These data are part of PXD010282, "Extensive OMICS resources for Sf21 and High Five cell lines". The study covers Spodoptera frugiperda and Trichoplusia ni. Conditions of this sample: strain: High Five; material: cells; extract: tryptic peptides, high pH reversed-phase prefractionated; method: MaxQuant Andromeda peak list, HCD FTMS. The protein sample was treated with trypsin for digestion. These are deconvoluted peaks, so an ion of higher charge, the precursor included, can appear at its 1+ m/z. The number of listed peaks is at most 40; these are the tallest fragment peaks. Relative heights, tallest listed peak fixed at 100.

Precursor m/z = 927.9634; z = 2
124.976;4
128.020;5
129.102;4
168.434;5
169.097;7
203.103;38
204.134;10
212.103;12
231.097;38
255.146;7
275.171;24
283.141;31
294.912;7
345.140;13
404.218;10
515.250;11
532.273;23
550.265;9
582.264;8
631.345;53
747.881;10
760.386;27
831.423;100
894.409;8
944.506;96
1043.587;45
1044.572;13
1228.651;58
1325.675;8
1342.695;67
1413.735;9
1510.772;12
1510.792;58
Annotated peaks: y2 at 204.134 | y3 at 275.171 | y4 at 404.218 | y5 at 532.273 | y6 at 631.345 | y7 at 760.386 | y8 at 831.423 | y9 at 944.506 | y10 at 1043.587 | y12 at 1228.651 | y13 at 1342.695 | y14 at 1413.735 | y15 at 1510.792 | b2 at 231.097 | b3 at 345.140 | y1-H2O at 129.102 | y5-NH3 at 515.250 | y13-NH3 at 1325.675 | b9-NH3 at 894.409 | a2 at 203.103 | internal PA at 169.097 | internal NP at 212.103 | internal NPA at 283.141
Possible sequences:
- TENPANGQVIAEVQEAGK (prob. 0.99)
Mods: none; Calculated mass: 1853.9119 Da; Share of listed intensity explained: 90%; Bond coverage: 14 of 17; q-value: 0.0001; Protein: aldehyde dehydrogenase (NAD(+)) (LOC113503573, A0A7E5WMP6); Organism: Trichoplusia ni; Observed mass: 1853.912 Da